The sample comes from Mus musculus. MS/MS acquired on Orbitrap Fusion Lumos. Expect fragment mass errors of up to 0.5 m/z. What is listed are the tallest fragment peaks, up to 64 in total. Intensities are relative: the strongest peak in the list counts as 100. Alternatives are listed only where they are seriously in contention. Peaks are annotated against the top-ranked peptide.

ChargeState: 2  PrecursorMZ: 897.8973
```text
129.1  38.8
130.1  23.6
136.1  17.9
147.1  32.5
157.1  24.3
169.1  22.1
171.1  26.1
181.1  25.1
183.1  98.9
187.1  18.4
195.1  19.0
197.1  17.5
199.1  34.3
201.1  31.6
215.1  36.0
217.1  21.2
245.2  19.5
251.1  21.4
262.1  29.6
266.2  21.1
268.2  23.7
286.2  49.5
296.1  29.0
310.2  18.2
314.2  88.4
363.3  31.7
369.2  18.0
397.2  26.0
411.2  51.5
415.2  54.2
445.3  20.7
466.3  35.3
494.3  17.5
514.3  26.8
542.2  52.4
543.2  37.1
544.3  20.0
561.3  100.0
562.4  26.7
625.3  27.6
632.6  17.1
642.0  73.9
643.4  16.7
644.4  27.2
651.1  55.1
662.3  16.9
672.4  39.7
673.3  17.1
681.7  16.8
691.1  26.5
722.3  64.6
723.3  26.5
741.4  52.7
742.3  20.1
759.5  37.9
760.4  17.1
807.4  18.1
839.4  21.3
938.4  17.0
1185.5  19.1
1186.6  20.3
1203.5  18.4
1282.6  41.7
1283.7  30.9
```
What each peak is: {"y1 +K": 147.1, "y2 +D": 262.1, "y3 +T": 363.3, "y5 +PT": 561.3, "y6 +T": 662.3, "y7 +P": 759.5, "y11": 1203.5, "y12 2+ +P": 651.1, "y13 2+ +T(+79.97)": 741.4, "b2 +(+42.01)-SA": 201.1, "b3 +L": 314.2, "y1-H2O": 129.1, "y2-NH3": 245.2, "y6-H2O": 644.4, "y11-H2O": 1185.5, "y11-NH3": 1186.6, "b2-H2O": 183.1, "b3-H2O": 296.1, "b4-H3PO4": 397.2, "b5-H3PO4": 494.3, "b8-H3PO4": 807.4, "b9-H3PO4": 938.4, "a3": 286.2, "y5 isotope": 562.4, "y7 isotope": 760.4}
Ranked matches:
1. (+42.01)-SALT(+79.97)PPTDMPTPTTDK: 0.75
2. (+42.01)-SALTPPT(+79.97)DMPTPTTDK: 0.25
These differ only in where the modification sits.
Precursor neutral mass: 1793.780 Da